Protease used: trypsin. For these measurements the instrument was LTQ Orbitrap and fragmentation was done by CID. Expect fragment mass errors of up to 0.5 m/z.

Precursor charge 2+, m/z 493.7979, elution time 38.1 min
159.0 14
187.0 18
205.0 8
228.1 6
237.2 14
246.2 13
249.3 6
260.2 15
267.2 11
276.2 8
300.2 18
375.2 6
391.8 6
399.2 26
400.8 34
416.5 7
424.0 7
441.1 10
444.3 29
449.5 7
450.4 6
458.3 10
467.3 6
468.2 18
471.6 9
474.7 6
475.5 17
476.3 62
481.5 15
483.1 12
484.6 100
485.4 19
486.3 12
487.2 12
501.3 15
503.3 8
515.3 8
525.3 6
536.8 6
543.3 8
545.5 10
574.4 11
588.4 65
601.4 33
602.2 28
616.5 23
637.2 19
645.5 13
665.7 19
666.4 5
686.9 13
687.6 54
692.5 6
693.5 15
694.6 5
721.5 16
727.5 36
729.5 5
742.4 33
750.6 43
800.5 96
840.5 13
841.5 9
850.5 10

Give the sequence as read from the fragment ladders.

Taking the precursor at m/z 493.7979 with its charge of 2+, we get a neutral mass of 985.581 Da.

y series, reading in from the C-terminus, initial value water plus a proton (19.018):
y2 260.2: +241.2 = a gap that may be K/Q + L/I (this step gives no order)
y4 444.3: +184.1 = a gap that may be A + L/I, or P + S (this step gives no order)
y5 501.3: +57.0 = G
y6 588.4: +87.1 = S
y7 687.6: +99.2 = V
y8 800.5: +112.9 = L/I
The last y ion falls 186.1 short of MH+, which corresponds to a gap that may be W, or A + D, or E + G, or S + V (this step gives no order)

With a proton (1.007) as the starting point, the b ladder from the N-terminus reads:
b ion 187.0: +186.0 = a gap that may be W, or A + D, or E + G, or S + V (this step gives no order)
b ion 300.2: +113.2 = L/I
b ion 399.2: +99.0 = V
b ion 543.3: +144.1 = a gap that may be G + S (this step gives no order)
b ion 727.5: +184.2 = a gap that may be A + L/I, or P + S (this step gives no order)
b ion 840.5: +113.0 = L/I
How far from the last b ion to MH+ minus water? 128.1 = K/Q

Reading, N- to C-terminus: <186.0>LVSG<184.2>L(K/Q) (unresolved stretches are given as masses). L stands for leucine or isoleucine, which have the same mass.

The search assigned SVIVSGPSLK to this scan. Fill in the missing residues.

186.0 Da is SV, whose residues add up to 186.100.
184.2 Da is PS, whose residues add up to 184.085.
Total: 985.581 Da calculated, 985.581 Da from the precursor.

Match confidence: 99%
Marked peaks: 260.2 y2, 444.3 y4, 501.3 y5, 588.4 y6, 687.6 y7, 800.5 y8, 400.8 y8²⁺, 187.0 b2, 300.2 b3, 399.2 b4, 543.3 b6, 727.5 b8, 840.5 b9, 391.8 y8-H2O²⁺, 468.2 b5-H2O, 525.3 b6-H2O, 515.3 a6, 484.6 p-H2O²⁺, 841.5 b9+i